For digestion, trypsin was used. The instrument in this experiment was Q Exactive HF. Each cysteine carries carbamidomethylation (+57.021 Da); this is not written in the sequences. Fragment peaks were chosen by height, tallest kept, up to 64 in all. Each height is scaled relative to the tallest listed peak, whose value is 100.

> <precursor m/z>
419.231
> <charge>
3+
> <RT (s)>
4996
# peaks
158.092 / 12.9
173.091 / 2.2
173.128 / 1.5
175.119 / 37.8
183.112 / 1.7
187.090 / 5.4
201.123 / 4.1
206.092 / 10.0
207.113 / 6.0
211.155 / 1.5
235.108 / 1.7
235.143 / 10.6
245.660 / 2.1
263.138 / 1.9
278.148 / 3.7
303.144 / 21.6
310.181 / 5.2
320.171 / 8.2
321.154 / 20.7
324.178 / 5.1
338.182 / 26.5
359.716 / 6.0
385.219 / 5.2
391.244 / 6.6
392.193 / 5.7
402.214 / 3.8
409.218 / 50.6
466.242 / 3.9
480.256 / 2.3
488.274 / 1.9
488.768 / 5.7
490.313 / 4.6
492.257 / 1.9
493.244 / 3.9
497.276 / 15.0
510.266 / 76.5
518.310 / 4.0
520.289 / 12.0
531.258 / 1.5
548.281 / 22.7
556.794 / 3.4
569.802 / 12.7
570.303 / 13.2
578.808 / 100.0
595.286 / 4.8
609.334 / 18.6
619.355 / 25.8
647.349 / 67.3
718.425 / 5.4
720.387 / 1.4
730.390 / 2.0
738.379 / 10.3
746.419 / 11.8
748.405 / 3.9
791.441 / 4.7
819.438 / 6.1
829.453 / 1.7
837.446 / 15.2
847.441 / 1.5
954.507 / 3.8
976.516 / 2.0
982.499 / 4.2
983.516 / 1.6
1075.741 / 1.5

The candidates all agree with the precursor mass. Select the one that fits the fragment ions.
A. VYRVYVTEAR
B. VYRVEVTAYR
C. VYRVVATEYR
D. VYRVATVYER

B. How many b and y ions does each candidate match? 7 for A, 14 for B, 8 for C and 7 for D.

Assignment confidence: 0.99
Annotated peaks:
ion	m/z
y1-NH3	158.092
int TA	173.091
int VT-CO	173.128
y1	175.119
int VT-H2O	183.112
int VT	201.123
int AY-CO	207.113
int AY	235.108
a2	235.143
b2	263.138
y2-H2O	320.171
y2-NH3	321.154
b5^2+	324.178
y2	338.182
int RVE	385.219
a3	391.244
y3-NH3	392.193
b3-NH3	402.214
y3	409.218
y8-H2O^2+	488.274
y8-NH3^2+	488.768
a4	490.313
y4-H2O	492.257
y4-NH3	493.244
y8^2+	497.276
y4	510.266
b4	518.310
int YRVE	548.281
y9-H2O^2+	569.802
y9-H2O^2+ isotope	570.303
y9^2+	578.808
y5	609.334
a5	619.355
b5	647.349
a6	718.425
y6	738.379
b6	746.419
y7-H2O	819.438
b7-H2O	829.453
y7	837.446
y8-NH3	976.516